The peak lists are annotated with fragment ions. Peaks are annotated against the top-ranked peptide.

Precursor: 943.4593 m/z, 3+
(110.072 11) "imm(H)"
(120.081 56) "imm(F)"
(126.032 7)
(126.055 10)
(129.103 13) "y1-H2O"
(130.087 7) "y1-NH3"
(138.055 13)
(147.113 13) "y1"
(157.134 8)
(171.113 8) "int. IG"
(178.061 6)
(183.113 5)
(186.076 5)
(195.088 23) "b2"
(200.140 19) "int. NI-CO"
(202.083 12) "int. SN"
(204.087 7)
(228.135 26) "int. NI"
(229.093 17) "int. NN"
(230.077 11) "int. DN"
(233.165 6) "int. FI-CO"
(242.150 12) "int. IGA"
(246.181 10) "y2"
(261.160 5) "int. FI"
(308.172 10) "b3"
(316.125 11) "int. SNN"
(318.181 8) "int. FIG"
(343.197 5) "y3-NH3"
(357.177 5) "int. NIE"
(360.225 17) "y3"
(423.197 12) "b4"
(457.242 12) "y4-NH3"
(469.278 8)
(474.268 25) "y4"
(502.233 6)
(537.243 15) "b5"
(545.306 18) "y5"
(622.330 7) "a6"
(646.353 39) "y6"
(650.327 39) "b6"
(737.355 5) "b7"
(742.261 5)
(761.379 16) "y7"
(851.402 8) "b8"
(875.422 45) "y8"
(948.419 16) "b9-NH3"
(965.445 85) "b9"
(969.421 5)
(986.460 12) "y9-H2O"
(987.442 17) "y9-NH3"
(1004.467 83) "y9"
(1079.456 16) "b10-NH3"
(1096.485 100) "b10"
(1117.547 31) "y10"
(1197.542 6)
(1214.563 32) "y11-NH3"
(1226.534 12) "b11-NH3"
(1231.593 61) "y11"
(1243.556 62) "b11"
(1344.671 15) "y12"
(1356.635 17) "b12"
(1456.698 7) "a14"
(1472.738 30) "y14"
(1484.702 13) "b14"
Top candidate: GHLDNISNNMFIGAINIENDTANNVK
Est. probability: 0.99
PTMs: none
Calculated monoisotopic mass: 2827.3559 Da
Stretches of unproven order: G1-H2, G13-A14

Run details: Species sampled: Exaiptasia diaphana. Urea lysis, FASP trypsin/Lys-C digestion, high pH reversed-phase fractionation, TiO2 phosphopeptide enrichment, nanoLC on C18 with Q Exactive HF (DDA) or Orbitrap Fusion Lumos (DIA). Protein cleavage by trypsin. The software merged each recognised isotope cluster into one peak at charge 1.